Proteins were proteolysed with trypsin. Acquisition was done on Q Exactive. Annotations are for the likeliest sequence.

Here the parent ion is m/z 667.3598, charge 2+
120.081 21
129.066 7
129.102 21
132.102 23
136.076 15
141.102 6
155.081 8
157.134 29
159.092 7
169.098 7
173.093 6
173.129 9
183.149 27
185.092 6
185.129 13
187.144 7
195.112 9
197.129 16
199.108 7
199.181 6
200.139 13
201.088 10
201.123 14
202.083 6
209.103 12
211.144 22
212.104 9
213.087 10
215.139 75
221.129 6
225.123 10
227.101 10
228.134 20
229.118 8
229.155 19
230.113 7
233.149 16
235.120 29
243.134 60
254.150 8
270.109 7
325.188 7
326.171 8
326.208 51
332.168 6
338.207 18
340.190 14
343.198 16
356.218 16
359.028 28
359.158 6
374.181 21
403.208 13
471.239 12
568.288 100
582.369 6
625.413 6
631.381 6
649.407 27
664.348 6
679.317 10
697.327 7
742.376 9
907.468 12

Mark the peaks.
y3 +HAF 374.18 | y4 +P 471.24 | y5 +P 568.29 | y6 +E 697.33 | y8 +PL 907.47 | b2 +EI 243.13 | b3 +L 356.22 | y6-18 679.32 | b2-18 225.12 | b3-18 338.21 | a2 215.14 | PPHA internal 403.21 | F immonium 120.08

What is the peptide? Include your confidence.
EILAPLEPPHAF [very high]